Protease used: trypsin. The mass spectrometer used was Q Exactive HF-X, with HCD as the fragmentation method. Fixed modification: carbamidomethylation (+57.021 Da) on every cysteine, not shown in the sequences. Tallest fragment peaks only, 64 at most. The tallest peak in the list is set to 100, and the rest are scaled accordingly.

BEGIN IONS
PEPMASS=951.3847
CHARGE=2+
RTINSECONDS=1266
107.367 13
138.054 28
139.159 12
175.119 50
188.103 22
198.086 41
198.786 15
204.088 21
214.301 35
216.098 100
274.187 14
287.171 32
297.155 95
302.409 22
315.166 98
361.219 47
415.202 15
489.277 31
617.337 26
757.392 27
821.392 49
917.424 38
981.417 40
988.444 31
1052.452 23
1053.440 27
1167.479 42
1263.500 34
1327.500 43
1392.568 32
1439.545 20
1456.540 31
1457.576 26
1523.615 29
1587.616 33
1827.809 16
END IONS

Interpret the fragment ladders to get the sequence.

With a charge of 2+, the precursor at m/z 951.3847 amounts to 1900.755 Da as a neutral molecule.

y-ion ladder, read starting at the C-terminus, from H2O plus a proton (19.018):
y1 175.119: +156.101 = R
y2 274.187: +99.068 = V
y3 361.219: +87.032 = S
y4 489.277: +128.058 = Q
y5 617.337: +128.060 = Q
y7 821.392: +204.055 = a gap that could be G + M(+15.99)
y8 981.417: +160.025 = C(+57.02)
y9 1052.452: +71.035 = A
y10 1167.479: +115.027 = D
y11 1327.500: +160.021 = C(+57.02)
y12 1456.540: +129.040 = E
Remainder from the last y ion to MH+: 445.22 = a gap, not read here

b ions in order from the N-terminus, measured from a proton (1.007):
b2 216.098: +215.091 = a gap that could be N + T, or Q + S
b3 315.166: +99.068 = V

The complement of y 1456.540 lies 131.06 from b 315.166: M

The steps fix {215.091}VMECDAC{204.055}QQSVR, where a mass stands for residues that they leave open.

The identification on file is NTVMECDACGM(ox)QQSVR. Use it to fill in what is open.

215.091: NT, 215.091 by calculation
204.055: GM(ox), 204.057 by calculation
The whole peptide comes to 1900.754 Da, against 1900.755 measured.

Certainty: very strong, 99%
Peaks accounted for:
175.119  y1
188.103  a2
198.086  b2-H2O
216.098  b2
274.187  y2
287.171  a3
297.155  b3-H2O
315.166  b3
361.219  y3
489.277  y4
617.337  y5
757.392  y7-CH4SO
821.392  y7
917.424  y8-CH4SO
981.417  y8
1052.452  y9
1167.479  y10
1327.500  y11
1392.568  y12-CH4SO
1439.545  y12-NH3
1456.540  y12
1587.616  y13